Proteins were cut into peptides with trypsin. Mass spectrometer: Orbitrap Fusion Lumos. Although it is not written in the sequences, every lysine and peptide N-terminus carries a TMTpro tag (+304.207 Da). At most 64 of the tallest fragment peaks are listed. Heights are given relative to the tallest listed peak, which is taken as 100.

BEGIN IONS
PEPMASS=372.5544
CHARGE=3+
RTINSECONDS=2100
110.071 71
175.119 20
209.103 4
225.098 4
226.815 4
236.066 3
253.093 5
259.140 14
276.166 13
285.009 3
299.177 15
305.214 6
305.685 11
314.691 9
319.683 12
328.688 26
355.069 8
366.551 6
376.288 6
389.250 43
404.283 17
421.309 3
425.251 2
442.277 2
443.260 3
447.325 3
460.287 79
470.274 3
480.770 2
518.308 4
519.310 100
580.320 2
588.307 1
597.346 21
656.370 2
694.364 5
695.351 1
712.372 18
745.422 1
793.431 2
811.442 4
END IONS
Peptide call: VDHALTR (0.99)
Theoretical neutral mass: 1114.6419 Da
Mass error: -0.5 ppm
Bonds covered: 6 of 6
Neutral mass: 1114.641 Da
Peak identities: 175.12 is y1; 276.17 is y2; 389.25 is y3; 460.29 is y4; 597.35 is y5; 299.18 is y5^2; 712.37 is y6; 404.28 is b1; 519.31 is b2; 656.37 is b3; 328.69 is b3^2; 259.14 is y2-17; 442.28 is y4-18; 443.26 is y4-17; 580.32 is y5-17; 694.36 is y6-18; 695.35 is y6-17; 319.68 is b3-18^2; 376.29 is a1; 366.55 is precursor-18^3; 209.10 is HA internal; 225.10 is DH-28 internal; 253.09 is DH internal; 110.07 is H immonium; 305.21 is whole tag